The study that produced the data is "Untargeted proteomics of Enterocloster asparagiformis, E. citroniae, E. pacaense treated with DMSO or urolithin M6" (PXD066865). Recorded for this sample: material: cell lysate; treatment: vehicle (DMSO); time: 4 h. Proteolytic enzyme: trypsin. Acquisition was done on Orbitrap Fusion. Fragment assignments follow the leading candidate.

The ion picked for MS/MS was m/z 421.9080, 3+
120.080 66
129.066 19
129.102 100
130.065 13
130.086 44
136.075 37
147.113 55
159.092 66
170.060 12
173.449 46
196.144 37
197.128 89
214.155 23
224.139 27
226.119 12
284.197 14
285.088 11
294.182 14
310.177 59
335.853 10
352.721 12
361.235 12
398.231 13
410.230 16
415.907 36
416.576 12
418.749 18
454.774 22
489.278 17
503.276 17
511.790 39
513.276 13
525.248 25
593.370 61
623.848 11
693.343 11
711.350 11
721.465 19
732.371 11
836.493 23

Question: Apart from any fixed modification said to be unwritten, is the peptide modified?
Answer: No modifications to list.

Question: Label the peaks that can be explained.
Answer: 129.10 = y1-H2O | 130.09 = y1-NH3 | 136.08 = immonium Y | 147.11 = y1 | 159.09 = immonium W | 214.16 = a2 | 224.14 = b2-H2O | 284.20 = int. GLL | 310.18 = y2 | 352.72 = y6-NH3++ | 361.24 = y6++ | 415.91 = precursor-H2O+++ | 418.75 = y7++ | 503.28 = y8-NH3++ | 511.79 = y8++ | 525.25 = b4-H2O | 593.37 = y5 | 711.35 = b6-NH3 | 721.47 = y6 | 836.49 = y7

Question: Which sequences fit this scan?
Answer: QIWDKGLLYK 0.99

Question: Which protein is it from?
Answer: Isoleucine--tRNA ligase (ileS, A0AA41FHS6, Enterocloster citroniae), residues 165 to 174; number of other genes with the same peptide: 2.

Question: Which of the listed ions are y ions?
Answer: y1, y2, y5, y6, y7 and y8.